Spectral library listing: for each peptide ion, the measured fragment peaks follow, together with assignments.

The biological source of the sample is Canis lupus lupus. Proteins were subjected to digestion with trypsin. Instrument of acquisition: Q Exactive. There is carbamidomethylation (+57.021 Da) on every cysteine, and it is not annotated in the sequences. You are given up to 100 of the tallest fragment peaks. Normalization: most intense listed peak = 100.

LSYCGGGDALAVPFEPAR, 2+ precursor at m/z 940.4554
[133.04, 3] Imm-C(cam)
[136.08, 18] Imm-Y
[147.11, 3]
[158.04, 4]
[175.12, 5] y1
[181.10, 3]
[183.15, 2]
[185.13, 2]
[190.05, 3]
[201.12, 3] b2
[211.14, 3]
[231.06, 9]
[242.15, 2]
[256.16, 2] int. ALA
[273.07, 6]
[307.14, 2]
[324.10, 3]
[326.18, 3] y3-NH3
[343.21, 17] y3
[346.18, 7] b3-H2O
[355.23, 2] int. ALAV
[360.10, 2]
[381.21, 2]
[388.10, 26]
[447.13, 3]
[447.20, 3]
[455.18, 3]
[471.29, 3]
[472.25, 3] y4
[473.19, 12]
[497.24, 3]
[500.25, 3]
[501.18, 29]
[534.24, 2]
[572.22, 38]
[572.30, 3]
[591.25, 7]
[615.27, 3]
[631.25, 3]
[638.30, 2]
[641.77, 3]
[643.26, 27]
[669.39, 4]
[699.34, 4] y6-NH3
[702.29, 2]
[706.28, 6]
[716.37, 100] y6
[730.30, 4]
[750.25, 3]
[756.34, 6]
[757.33, 3]
[808.39, 2]
[815.44, 16] y7
[821.31, 9]
[825.37, 2]
[827.39, 2]
[829.37, 9]
[836.32, 2]
[853.34, 2]
[863.33, 5] b9-H2O
[881.35, 5] b9
[886.48, 25] y8
[907.39, 2]
[912.50, 3]
[920.37, 23]
[928.44, 7]
[934.36, 3]
[962.50, 4]
[976.42, 2] b10-H2O
[994.43, 2] b10
[999.56, 10] y9
[1006.01, 2]
[1007.04, 2]
[1019.45, 22]
[1020.44, 7]
[1021.47, 3]
[1033.45, 2]
[1041.51, 5]
[1065.47, 3] b11
[1070.60, 10] y10
[1112.55, 4]
[1113.57, 2]
[1132.53, 15]
[1164.53, 3] b12
[1183.59, 3]
[1184.60, 4]
[1185.61, 5] y11
[1186.63, 2]
[1203.56, 15]
[1233.47, 3]
[1236.68, 3]
[1240.63, 3]
[1242.64, 7] y12
[1243.66, 3]
[1274.60, 12]
[1299.66, 7] y13
[1304.64, 5]
[1356.69, 23] y14
[1516.72, 9] y15
[1679.79, 2] y16
How sure: 99%

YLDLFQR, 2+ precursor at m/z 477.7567
[67.73, 6]
[69.07, 2]
[70.07, 8]
[72.08, 23]
[74.06, 4]
[75.37, 4]
[84.04, 4] Imm-Q-NH3
[84.08, 8]
[86.09, 2]
[86.10, 79] Imm-L/I
[86.10, 2]
[87.06, 2]
[88.04, 2] Imm-D
[97.35, 2]
[101.07, 4] Imm-Q
[102.05, 3]
[104.05, 3]
[110.07, 6]
[112.09, 2] Imm-R-NH3
[112.11, 2]
[119.05, 2]
[120.08, 24] Imm-F
[129.10, 8]
[130.09, 4]
[132.10, 2]
[136.08, 100] Imm-Y
[141.10, 2]
[143.12, 17]
[147.11, 8]
[158.09, 2] y1-NH3
[159.08, 2]
[167.05, 9]
[168.05, 4]
[171.11, 4]
[173.13, 3]
[175.12, 12] y1
[185.16, 1]
[197.13, 2]
[199.18, 8]
[201.12, 5] int. LD-CO
[204.13, 7]
[218.15, 4]
[225.04, 6]
[226.04, 5]
[227.17, 7]
[229.12, 4] int. LD
[231.11, 6]
[233.13, 2]
[233.16, 6] int. LF-CO
[234.14, 5]
[239.09, 13]
[241.09, 3]
[247.14, 2]
[249.12, 3]
[249.16, 48] a2
[259.11, 2]
[261.12, 2]
[261.16, 2] int. LF
[276.13, 2] int. FQ
[277.15, 6] b2
[284.12, 1]
[286.15, 5] y2-NH3
[295.10, 4]
[296.10, 6]
[297.10, 3]
[299.06, 6]
[300.06, 6]
[301.06, 3]
[303.18, 4] y2
[314.11, 2]
[315.11, 1]
[317.22, 4]
[332.16, 2]
[369.12, 2]
[370.12, 7]
[371.12, 3]
[374.13, 2]
[392.18, 6] b3
[431.30, 2]
[433.22, 4] y3-NH3
[450.24, 10] y3
[451.75, 5]
[496.30, 2]
[563.33, 21] y4
[580.28, 2]
[603.82, 2]
[614.35, 7]
[621.33, 2]
[641.62, 3]
[660.34, 2] y5-H2O
[661.33, 2] y5-NH3
[677.37, 2]
[678.35, 74] y5
[681.36, 3]
[693.35, 8]
[727.43, 3]
[765.44, 3]
[791.44, 18] y6
[840.42, 4]
[902.50, 2]
How sure: 99%

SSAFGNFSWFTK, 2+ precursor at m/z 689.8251
[97.35, 15]
[97.35, 14]
[101.07, 16]
[102.05, 13]
[104.05, 6]
[109.61, 9]
[112.11, 6]
[120.08, 100] Imm-F
[125.67, 4]
[127.09, 4]
[129.07, 6]
[129.10, 17] y1-H2O
[130.06, 7]
[130.09, 12] y1-NH3
[131.08, 6]
[136.08, 26]
[141.10, 6]
[147.08, 25] a2
[147.11, 24] y1
[156.08, 6]
[157.06, 56] b2-H2O
[158.10, 4]
[159.09, 8] Imm-W
[173.13, 4]
[175.07, 21] b2
[175.12, 11]
[183.08, 14]
[183.15, 7]
[185.11, 8]
[186.12, 8]
[191.12, 23] int. AF-CO
[200.10, 10]
[200.14, 5]
[201.09, 4]
[201.12, 8]
[205.10, 6] int. FG
[211.14, 9]
[213.16, 5]
[214.12, 8]
[217.08, 13]
[219.11, 10] int. AF
[225.03, 6]
[228.10, 88] b3-H2O
[228.13, 6]
[234.12, 5]
[235.11, 5] int. FS
[246.11, 21] b3
[248.16, 23] y2
[274.12, 8] int. SW
[298.19, 6]
[299.06, 4]
[312.19, 7]
[319.14, 12] int. FGN
[330.17, 13]
[348.15, 4]
[365.18, 7]
[395.23, 35] y3
[398.11, 4]
[421.18, 5] int. FSW
[467.19, 5]
[529.21, 5]
[547.22, 6] b6-NH3
[557.20, 6]
[574.24, 6]
[581.31, 20] y4
[617.32, 11]
[623.30, 4]
[641.99, 13]
[648.28, 5]
[668.34, 33] y5
[669.35, 6]
[672.35, 8]
[683.29, 4]
[694.38, 5]
[776.85, 5]
[780.37, 10]
[781.39, 6]
[815.40, 27] y6
[840.48, 7]
[851.46, 10]
[867.43, 5]
[929.45, 16] y7
[930.47, 7]
[942.37, 5]
[949.49, 21]
[950.51, 11]
[969.44, 14] y8-NH3
[986.47, 95] y8
[1051.51, 14]
[1052.53, 31]
[1053.52, 6]
[1133.55, 37] y9
[1204.57, 14] y10
[1216.57, 5]
[1357.60, 5]
How sure: 99%

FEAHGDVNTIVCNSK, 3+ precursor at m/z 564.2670
[120.08, 44] Imm-F
[129.07, 3]
[129.10, 22] y1-H2O
[130.06, 4]
[130.09, 8] y1-NH3
[133.04, 6] Imm-C(cam)
[136.08, 17]
[147.11, 16] y1
[155.08, 3]
[159.09, 11]
[168.11, 4]
[170.06, 10]
[171.08, 4]
[175.12, 9]
[181.06, 7]
[185.16, 9]
[187.14, 8] int. TI-CO
[197.13, 4] int. TI-H2O
[198.09, 3] int. NT-H2O
[199.07, 5]
[199.11, 3]
[209.10, 6] int. AH
[211.14, 7]
[215.14, 5] int. TI
[216.10, 4] int. NT
[217.08, 15]
[225.10, 6]
[226.12, 4]
[226.15, 6]
[227.10, 3]
[234.14, 10] y2
[235.11, 4]
[244.16, 22]
[245.08, 8]
[249.12, 9] a2
[250.12, 3]
[260.11, 8] int. VC
[275.08, 5] int. CN
[277.12, 6] b2
[281.20, 6]
[288.20, 6]
[305.13, 4]
[322.15, 7]
[329.13, 4] b6^2
[331.16, 5] y3-NH3
[348.19, 16] y3
[362.11, 4] int. CNS
[364.67, 8]
[381.15, 4] int. AHGD
[435.69, 4] b8^2
[454.70, 3]
[457.22, 7] a4
[461.18, 3] int. VCNS
[463.21, 5]
[463.70, 5]
[477.21, 6] b9-H2O^2
[477.27, 9]
[485.21, 8] b4
[490.20, 3] y4-H2O
[491.19, 10] y4-NH3
[492.18, 3]
[497.24, 4]
[508.22, 44] y4
[511.24, 4]
[518.20, 4]
[519.75, 10]
[520.25, 13]
[523.22, 4]
[530.24, 5]
[589.27, 3] y5-H2O
[590.27, 8]
[594.26, 4]
[607.29, 100] y5
[609.27, 17]
[617.26, 3]
[644.30, 5]
[645.29, 4]
[657.26, 17] b6
[661.78, 6]
[677.86, 4]
[694.81, 4]
[706.30, 4]
[720.37, 22] y6
[723.33, 21]
[728.33, 7] a7
[734.40, 7]
[738.32, 4] b7-H2O
[756.33, 23] b7
[773.35, 3]
[819.38, 10]
[821.41, 12] y7
[837.43, 3]
[870.37, 25] b8
[910.39, 5]
[913.41, 5]
[914.41, 9]
[927.41, 6]
[953.40, 19] b9-H2O
[971.42, 18] b9
[1171.54, 3]
How sure: 99%

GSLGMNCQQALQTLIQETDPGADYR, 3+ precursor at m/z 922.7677
[195.08, 2]
[197.13, 5] int. TL-H2O
[199.11, 2]
[199.18, 2] int. LI-CO
[212.10, 10] int. QT-H2O
[213.09, 2] int. DP
[215.14, 4] int. TL
[219.11, 2]
[226.12, 2] int. PGA
[227.17, 2] int. LI
[230.11, 4] int. QT
[240.13, 6] b3-H2O
[241.08, 2]
[242.15, 9] int. LQ
[258.11, 4] int. QE
[315.16, 3] b4
[325.19, 6] int. LQT-H2O
[333.15, 4]
[338.18, 31] y2
[339.66, 5] y6^2
[341.15, 4] int. DPGA
[343.20, 2] int. LQT
[353.18, 2] int. IQE-H2O
[370.21, 3]
[371.19, 2] int. IQE
[428.19, 2] b5-H2O
[446.21, 4] b5
[453.21, 3] y3
[456.17, 4]
[488.70, 2]
[524.23, 4]
[531.20, 2] int. NCQQ
[534.26, 3]
[567.24, 5] y10-H2O^2
[581.26, 4] y5
[614.30, 2]
[615.32, 2]
[641.99, 2]
[660.31, 2] y6-H2O
[661.29, 2] y6-NH3
[678.32, 100] y6
[686.31, 12]
[695.31, 9]
[719.26, 2]
[729.35, 2]
[742.85, 2]
[793.35, 9] y7
[823.88, 9]
[831.32, 2] b8-NH3
[894.39, 18] y8
[903.38, 2]
[911.50, 6]
[926.42, 3]
[944.43, 2]
[955.51, 4]
[959.37, 2] b9-NH3
[976.40, 3] b9
[1005.43, 4] y9-H2O
[1023.44, 21] y9
[1024.42, 7]
[1029.44, 3] b10-H2O
[1030.41, 4] b10-NH3
[1031.43, 3]
[1047.43, 9] b10
[1072.49, 2]
[1116.50, 2]
[1125.52, 2]
[1127.04, 2]
[1133.49, 6] y10-H2O
[1134.47, 13] y10-NH3
[1142.52, 4] b11-H2O
[1143.51, 6]
[1151.49, 28] y10
[1153.51, 3]
[1160.51, 9] b11
[1177.57, 2]
[1226.09, 4]
[1229.54, 2]
[1246.58, 2] y11-H2O
[1264.58, 20] y11
[1266.60, 2]
[1270.58, 2] b12-H2O
[1276.61, 2]
[1284.58, 2]
[1288.58, 3] b12
[1294.56, 3]
[1297.58, 15]
[1298.59, 18]
[1354.62, 2]
[1371.61, 7] b13-H2O
[1377.68, 4] y12
[1389.63, 4] b13
[1398.64, 3]
[1399.63, 3]
[1468.69, 2]
[1478.70, 5] y13
[1484.71, 3] b14-H2O
[1512.71, 2]
[1606.78, 2] y14
[1615.82, 2]
How sure: 99%

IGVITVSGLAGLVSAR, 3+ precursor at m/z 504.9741
[120.08, 16]
[120.43, 2]
[129.10, 3]
[136.07, 4]
[143.12, 9] a2
[146.32, 2]
[149.04, 2]
[167.05, 19]
[171.11, 12] b2
[173.13, 5] int. TV-CO
[175.12, 15] y1
[181.10, 2]
[185.16, 5] int. VI-CO
[187.11, 2] int. VS
[197.13, 4] int. IT-H2O
[201.12, 4] int. TV
[213.16, 3] int. VI
[215.14, 3] int. IT
[216.63, 2] y4^2
[224.79, 2]
[225.16, 4]
[239.09, 3]
[242.15, 4] int. GLA
[242.19, 2] a3
[246.16, 4] y2
[258.14, 3] int. SGL
[270.18, 11] b3
[288.15, 2] int. TVS
[296.19, 2]
[299.06, 7]
[299.17, 2] int. GLAG
[301.06, 9]
[316.16, 5] y3-NH3
[326.70, 8]
[333.19, 33] y3
[345.22, 2]
[353.22, 7]
[355.21, 5]
[357.21, 2] int. VSGL
[359.02, 2]
[371.23, 4] int. GVIT
[396.22, 4]
[400.98, 14]
[409.27, 2]
[415.23, 3] y4-NH3
[417.03, 6]
[418.99, 100]
[419.05, 4]
[419.24, 4]
[432.25, 53] y4
[452.28, 7]
[466.30, 4] b5-H2O
[484.31, 3] b5
[489.05, 7]
[497.27, 3]
[527.32, 2]
[545.34, 12] y5
[585.33, 2] y6-NH3
[592.34, 5]
[596.34, 5]
[602.36, 76] y6
[610.35, 3]
[628.37, 2]
[641.85, 2]
[642.02, 6]
[673.40, 51] y7
[691.41, 4] y15-H2O^2
[709.42, 9] b8-H2O
[727.43, 9] b8
[786.47, 3] y8
[843.49, 7] y9
[930.53, 14] y10
[1130.65, 4] y12
[1262.20, 2]
[1268.75, 2]
How sure: 99%